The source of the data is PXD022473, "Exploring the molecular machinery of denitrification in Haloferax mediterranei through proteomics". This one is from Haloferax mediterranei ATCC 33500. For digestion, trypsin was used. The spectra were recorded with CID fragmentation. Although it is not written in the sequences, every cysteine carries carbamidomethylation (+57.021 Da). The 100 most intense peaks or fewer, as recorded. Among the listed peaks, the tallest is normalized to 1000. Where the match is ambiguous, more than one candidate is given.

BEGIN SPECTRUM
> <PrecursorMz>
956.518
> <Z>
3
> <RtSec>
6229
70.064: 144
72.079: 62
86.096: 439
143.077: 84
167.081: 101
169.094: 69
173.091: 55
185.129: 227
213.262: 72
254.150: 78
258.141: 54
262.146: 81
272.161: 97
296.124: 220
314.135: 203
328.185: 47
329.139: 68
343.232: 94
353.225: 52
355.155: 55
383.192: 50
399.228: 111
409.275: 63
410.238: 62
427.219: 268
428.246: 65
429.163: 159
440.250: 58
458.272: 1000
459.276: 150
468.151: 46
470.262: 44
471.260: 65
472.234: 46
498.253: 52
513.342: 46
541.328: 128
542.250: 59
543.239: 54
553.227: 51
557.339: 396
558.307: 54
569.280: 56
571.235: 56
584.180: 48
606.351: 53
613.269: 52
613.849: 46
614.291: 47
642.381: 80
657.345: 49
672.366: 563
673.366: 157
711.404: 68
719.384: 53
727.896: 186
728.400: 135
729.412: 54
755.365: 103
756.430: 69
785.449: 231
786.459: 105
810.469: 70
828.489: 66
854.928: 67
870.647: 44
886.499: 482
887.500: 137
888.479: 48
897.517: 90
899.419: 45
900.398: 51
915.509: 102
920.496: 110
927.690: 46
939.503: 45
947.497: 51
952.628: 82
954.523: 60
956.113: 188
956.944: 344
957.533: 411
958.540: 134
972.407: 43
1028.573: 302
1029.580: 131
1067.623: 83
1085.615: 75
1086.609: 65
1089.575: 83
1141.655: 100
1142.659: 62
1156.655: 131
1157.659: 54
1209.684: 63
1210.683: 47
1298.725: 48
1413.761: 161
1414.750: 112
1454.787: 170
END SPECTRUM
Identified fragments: 458.272 is y4, 672.366 is y6, 886.499 is y8, 86.096 is immonium L/I, 557.339 is y5, 1028.573 is y10, 427.219 is int. PSEI, 785.449 is y7, 185.129 is b2, 296.124 is int. PSE-H2O, 314.135 is int. PSE, 727.896 is y14²⁺, 1454.787 is y14, 1413.761 is b16, 429.163 is int. DPSE, 673.366 is y6+i, 459.276 is y4+i, 70.064 is immonium P, 887.500 is y8+i, 728.400 is y14²⁺+i, 1029.580 is y10+i, 1156.655 is b13, 541.328 is b6, 786.459 is y7+i, 915.509 is b10, 1141.655 is y11, 272.161 is b3, 897.517 is b10-H2O, 1067.623 is b12-H2O, 262.146 is y2, 642.381 is b7, 254.150 is b3-H2O, 1085.615 is b12, 810.469 is b9-H2O, 711.404 is b8-H2O, 828.489 is b9, 428.246 is b5, 1209.684 is b14-H2O, 1142.659 is y11+i, 410.238 is b5-H2O, 72.079 is immonium V, 954.523 is b11-H2O, 173.091 is int. AT, 1157.659 is b13+i, 719.384 is y14-NH3²⁺, 498.253 is int. PSEIA, 353.225 is b4-H2O, 1298.725 is b15, 1210.683 is b14-H2O+i, 328.185 is int. IDV, 513.342 is a6, 939.503 is y19-H2O²⁺, 470.262 is y9-H2O²⁺
Interpretation: LASVGITSVSGLAAADPSEIAATIDVPVSR
Posterior probability: 0.99
Mods: none; Chemical formula: C124H211N33O44; Theoretical neutral mass: 2866.5288 Da; Explained intensity: 68%; From protein: Poly(3-hydroxyalkanoate) polymerase subunit PhaC (phaC, I3R9Z4); Measured neutral mass: 2866.532 Da; Stretches of unproven order: L1-A2, V4-G5, S8-V9, G11-L12, P17-E19, P27-V28, S29-R30